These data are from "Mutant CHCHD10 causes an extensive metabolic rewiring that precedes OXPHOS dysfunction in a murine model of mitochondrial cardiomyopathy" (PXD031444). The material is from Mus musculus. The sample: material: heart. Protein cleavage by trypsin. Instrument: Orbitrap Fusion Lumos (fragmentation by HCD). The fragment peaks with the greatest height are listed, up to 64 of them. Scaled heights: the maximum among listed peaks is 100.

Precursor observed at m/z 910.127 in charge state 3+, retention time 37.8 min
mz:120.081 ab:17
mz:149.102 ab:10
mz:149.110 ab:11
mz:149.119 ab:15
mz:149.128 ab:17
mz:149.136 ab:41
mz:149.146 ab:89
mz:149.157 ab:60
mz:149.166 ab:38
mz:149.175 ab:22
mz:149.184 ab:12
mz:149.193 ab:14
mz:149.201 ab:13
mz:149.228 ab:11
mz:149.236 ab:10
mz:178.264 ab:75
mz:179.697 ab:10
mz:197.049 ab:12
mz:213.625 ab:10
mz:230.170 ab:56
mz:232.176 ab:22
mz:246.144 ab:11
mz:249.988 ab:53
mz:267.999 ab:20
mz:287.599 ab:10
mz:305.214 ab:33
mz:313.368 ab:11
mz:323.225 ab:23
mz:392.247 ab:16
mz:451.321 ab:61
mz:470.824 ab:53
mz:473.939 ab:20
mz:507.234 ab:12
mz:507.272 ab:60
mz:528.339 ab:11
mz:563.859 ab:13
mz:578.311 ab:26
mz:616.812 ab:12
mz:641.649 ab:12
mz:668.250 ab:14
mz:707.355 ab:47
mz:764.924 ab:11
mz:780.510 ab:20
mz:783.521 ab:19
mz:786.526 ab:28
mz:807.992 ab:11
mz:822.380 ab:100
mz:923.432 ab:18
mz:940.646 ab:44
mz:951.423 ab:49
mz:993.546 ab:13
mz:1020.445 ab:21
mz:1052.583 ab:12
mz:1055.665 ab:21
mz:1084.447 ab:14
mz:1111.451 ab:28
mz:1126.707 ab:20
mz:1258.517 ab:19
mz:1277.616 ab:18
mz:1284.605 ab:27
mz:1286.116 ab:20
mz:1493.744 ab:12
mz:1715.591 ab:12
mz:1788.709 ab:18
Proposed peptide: (+304.21)-SDAEDEC(+57.02)FSQEADGK(+304.21)K(+304.21)
Assignment confidence: 99%
Theoretical neutral mass: 2727.3479 Da | Protein match: Phosphatidylinositol 4-kinase alpha (Pi4ka, E9Q3L2) | Protein positions: 1829-1844 | Organism: Mus musculus | Order not fixed by the main ion series: S9-E11, G14-K15
Annotated peaks: y1 = 451.321, y3 = 940.646, y3^2 = 470.824, y4 = 1055.665, y4^2 = 528.339, y5 = 1126.707, y5^2 = 563.859, b1 = 392.247, b2 = 507.272, b3 = 578.311, b4 = 707.355, b5 = 822.380, b6 = 951.423, b7 = 1111.451, b8 = 1258.517, b13 = 1788.709, a6 = 923.432, imm(F) = 120.081, whole tag = 305.214